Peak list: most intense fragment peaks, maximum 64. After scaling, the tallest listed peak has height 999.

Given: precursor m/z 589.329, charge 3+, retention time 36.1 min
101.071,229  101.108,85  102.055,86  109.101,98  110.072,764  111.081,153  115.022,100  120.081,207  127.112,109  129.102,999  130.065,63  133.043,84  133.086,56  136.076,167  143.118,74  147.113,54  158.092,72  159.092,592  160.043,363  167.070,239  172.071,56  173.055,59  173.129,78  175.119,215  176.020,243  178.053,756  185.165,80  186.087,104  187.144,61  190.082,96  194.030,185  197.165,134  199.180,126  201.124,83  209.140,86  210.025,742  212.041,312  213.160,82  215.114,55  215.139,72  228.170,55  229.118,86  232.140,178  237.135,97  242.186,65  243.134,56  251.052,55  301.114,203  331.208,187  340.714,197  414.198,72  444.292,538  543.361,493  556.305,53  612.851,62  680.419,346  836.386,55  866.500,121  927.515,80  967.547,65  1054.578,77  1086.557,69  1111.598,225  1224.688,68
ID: KLDGQLGSTWHVIVGR
Reliability: 99%
Modified residues: none
Molecular formula: C79H128N24O22
Intensity explained: 43%
Cleavages seen: 12 of 15
Neutral mass: 1764.965 Da
Order not shown by the fragments: K1-L2, D3-Q5
Peak labels: 175.12 (y1) | 232.14 (y2) | 331.21 (y3) | 444.29 (y4) | 543.36 (y5) | 680.42 (y6) | 340.71 (y6^2) | 866.50 (y7) | 967.55 (y8) | 1054.58 (y9) | 1111.60 (y10) | 556.31 (y10^2) | 1224.69 (y11) | 612.85 (y11^2) | 242.19 (b2) | 1086.56 (b10) | 158.09 (y1-17) | 215.11 (y2-17) | 101.11 (a1) | 301.11 (internal DGQ) | 414.20 (internal LDGQ) | 101.07 (immonium Q) | 110.07 (immonium H) | 159.09 (immonium W)

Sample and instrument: In terms of species, the sample is from Macrostomum lignano. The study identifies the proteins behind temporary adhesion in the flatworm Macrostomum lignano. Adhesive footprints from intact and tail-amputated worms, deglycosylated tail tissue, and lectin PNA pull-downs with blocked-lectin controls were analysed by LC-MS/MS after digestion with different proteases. Sample conditions: strain: DV1; material: adhesive footprints. The protease here was trypsin. Run on Q Exactive, fragmented with HCD.